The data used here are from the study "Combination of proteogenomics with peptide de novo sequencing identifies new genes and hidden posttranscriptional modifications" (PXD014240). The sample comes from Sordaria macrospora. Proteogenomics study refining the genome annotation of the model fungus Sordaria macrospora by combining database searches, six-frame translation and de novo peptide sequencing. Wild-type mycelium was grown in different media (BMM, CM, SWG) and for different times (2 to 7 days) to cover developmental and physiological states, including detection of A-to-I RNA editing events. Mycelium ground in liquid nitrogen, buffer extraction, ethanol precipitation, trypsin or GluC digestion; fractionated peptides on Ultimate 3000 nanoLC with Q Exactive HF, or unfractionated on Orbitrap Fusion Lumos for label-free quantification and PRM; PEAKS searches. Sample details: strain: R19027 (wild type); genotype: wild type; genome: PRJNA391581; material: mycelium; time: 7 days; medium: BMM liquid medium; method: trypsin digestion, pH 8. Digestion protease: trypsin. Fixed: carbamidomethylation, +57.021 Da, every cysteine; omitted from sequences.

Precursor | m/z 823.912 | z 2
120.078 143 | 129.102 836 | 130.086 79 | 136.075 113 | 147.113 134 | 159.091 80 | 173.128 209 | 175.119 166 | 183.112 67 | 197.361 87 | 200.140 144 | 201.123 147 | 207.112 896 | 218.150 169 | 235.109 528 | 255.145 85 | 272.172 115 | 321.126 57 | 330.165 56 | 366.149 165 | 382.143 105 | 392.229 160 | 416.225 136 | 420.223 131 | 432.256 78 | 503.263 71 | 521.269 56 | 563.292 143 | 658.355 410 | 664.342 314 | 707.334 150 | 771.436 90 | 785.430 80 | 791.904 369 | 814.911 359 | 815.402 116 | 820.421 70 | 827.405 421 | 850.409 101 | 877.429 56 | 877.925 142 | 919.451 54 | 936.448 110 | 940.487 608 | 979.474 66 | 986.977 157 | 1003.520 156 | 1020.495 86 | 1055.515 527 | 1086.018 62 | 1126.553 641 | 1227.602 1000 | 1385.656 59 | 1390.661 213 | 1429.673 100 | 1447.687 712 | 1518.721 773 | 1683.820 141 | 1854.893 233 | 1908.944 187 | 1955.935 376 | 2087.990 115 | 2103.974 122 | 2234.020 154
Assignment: KAGYTADLYTFGSPR, 99%
Modified residues: none
Molecular formula: C75H111N19O23
Matched intensity: 51%
Cleavages seen: 13 of 14
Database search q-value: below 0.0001
Taxon: Sordaria macrospora
Precursor neutral mass: 1645.809 Da
Stretches of unproven order: G12-S13
Peak labels:
immonium Y	136.075
y1	175.119
b2-NH3	183.112
b2	200.140
y2-NH3	255.145
y2	272.172
a4	392.229
y4	416.225
b4	420.223
b5-H2O	503.263
b5	521.269
y5	563.292
y6	664.342
b7	707.334
precursor-H2O++	814.911
precursor-NH3++	815.402
b8	820.421
y7	827.405
y8	940.487
y9	1055.515
y10	1126.553
y11	1227.602
y12	1390.661
y13-H2O	1429.673
y13	1447.687
y14	1518.721